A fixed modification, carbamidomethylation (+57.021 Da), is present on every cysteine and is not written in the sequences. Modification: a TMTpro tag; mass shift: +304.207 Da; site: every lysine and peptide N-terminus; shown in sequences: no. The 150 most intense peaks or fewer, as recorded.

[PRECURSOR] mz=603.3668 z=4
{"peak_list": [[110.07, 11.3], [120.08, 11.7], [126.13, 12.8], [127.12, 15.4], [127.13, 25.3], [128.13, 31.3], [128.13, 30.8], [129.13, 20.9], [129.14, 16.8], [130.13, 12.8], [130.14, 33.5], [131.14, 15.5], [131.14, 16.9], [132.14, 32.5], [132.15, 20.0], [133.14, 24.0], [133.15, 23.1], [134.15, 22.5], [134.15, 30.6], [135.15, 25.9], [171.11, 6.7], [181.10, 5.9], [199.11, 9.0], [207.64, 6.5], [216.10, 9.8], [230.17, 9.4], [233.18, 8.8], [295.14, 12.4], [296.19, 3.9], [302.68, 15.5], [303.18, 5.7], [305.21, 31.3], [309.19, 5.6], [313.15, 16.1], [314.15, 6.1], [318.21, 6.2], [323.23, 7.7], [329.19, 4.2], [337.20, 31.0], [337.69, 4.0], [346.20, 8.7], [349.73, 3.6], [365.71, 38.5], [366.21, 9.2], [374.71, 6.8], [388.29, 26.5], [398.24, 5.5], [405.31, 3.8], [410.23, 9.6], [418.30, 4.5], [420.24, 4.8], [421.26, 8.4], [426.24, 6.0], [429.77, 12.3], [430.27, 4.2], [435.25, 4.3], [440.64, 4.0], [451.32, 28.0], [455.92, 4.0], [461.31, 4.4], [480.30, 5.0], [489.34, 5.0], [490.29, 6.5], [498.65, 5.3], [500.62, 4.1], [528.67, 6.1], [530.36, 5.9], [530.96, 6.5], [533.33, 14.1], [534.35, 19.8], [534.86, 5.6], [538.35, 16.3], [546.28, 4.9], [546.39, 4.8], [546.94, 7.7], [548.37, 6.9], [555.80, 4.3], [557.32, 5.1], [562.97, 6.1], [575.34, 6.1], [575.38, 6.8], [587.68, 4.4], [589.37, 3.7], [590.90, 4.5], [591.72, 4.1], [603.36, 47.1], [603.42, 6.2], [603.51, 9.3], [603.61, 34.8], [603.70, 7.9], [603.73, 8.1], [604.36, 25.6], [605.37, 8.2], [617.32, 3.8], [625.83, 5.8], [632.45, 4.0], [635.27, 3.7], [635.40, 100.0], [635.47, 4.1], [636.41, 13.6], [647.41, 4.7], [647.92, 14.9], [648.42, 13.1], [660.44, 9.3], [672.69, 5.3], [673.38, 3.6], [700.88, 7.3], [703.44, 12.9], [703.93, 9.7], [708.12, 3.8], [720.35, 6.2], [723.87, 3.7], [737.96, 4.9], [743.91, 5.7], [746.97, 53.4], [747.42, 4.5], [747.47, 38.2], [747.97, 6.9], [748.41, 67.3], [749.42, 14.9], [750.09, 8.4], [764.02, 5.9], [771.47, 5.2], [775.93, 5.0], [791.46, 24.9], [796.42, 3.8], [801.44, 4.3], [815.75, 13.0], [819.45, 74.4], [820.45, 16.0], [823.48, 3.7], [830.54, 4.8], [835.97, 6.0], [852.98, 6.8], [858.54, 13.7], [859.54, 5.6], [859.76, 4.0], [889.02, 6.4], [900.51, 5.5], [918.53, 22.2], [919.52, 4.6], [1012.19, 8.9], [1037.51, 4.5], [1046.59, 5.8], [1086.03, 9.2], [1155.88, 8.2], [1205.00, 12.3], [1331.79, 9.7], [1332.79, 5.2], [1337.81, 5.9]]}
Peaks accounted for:
reporter 126.13
reporter 127.12
reporter 127.13
reporter 128.13
reporter 128.13
reporter 129.13
reporter 129.14
reporter 130.13
reporter 130.14
reporter 131.14
reporter 131.14
reporter 132.14
reporter 132.15
reporter 133.14
reporter 133.15
reporter 134.15
reporter 134.15
reporter 135.15
int. ASG 216.10
int. PTN-18 295.14
tag ion 305.21
y3-18^2+ 309.19
int. PTN 313.15
b1 420.24
y1 451.32
b2 533.33
y4^2+ 534.35
y2 538.35
y5^2+ 590.90
precursor^4+ 603.36
precursor^4+ M+1 603.61
y3 635.40
y3 M+1 636.41
y6^2+ 647.92
y6^2+ M+1 648.42
int. NLK 660.44
b4-18 673.38
y8-18^2+ 737.96
y8^2+ 746.97
y8^2+ M+1 747.47
y8^2+ M+2 747.97
b5 748.41
b5 M+1 749.42
a6 791.46
b6-18 801.44
b6 819.45
b6 M+1 820.45
b7-18 900.51
b7 918.53
Best candidate: DLASGAVPTNLKPSK (very strong)
Modified residues: only the fixed ones | Chemical formula: C89[13C]21H187N21[15N]6O31 | Theoretical neutral mass: 2409.4413 Da | Precursor mass error: -1.3 ppm | Share of listed intensity explained: 60% | Species: Homo sapiens | Residues the ladder does not order: A3-G5, P8-T9

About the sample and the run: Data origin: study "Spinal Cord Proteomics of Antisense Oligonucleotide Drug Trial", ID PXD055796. The sample was taken from Homo sapiens. Experimental condition: run type: fraction series; material: spinal cord tissue; extract: high-pH reversed-phase peptide fraction; fraction: 25. The peptides come from proteins digested with trypsin. For these measurements the instrument was Orbitrap Astral and fragmentation was done by HCD.